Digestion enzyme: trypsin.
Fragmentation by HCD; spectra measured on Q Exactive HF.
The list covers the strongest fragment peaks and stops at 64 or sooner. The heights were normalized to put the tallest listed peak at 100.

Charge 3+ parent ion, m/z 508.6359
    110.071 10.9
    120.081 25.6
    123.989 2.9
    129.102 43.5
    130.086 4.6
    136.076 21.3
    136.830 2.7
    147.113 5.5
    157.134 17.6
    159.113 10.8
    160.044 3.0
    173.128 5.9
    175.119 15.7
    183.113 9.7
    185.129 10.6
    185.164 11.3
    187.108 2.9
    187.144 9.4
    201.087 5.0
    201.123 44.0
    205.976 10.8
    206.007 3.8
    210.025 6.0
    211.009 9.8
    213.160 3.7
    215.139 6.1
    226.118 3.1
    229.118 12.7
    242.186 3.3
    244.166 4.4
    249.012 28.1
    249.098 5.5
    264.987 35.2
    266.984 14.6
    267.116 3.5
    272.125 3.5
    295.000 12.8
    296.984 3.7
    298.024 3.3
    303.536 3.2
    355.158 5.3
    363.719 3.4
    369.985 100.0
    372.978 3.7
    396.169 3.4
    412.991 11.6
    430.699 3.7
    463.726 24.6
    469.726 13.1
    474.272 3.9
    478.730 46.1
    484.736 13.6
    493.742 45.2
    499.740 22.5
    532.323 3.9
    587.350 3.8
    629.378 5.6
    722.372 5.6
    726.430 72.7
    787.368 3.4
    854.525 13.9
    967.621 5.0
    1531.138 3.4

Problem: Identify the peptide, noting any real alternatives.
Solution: IAEAATLKPPPFLR
P(correct): 0.99

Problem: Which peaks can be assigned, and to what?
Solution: immonium F (120.081), a_2 (157.134), y_1 (175.119), b_2 (185.129), internal AEA (272.125), y_6²⁺ (363.719), y_4 (532.323), y_5 (629.378), y_6 (726.430), y_7 (854.525)

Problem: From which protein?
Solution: Carbohydrate sulfotransferase 6 (CHST6, Q9GZX3), residues 252 to 265; number of other genes with the same peptide: 1.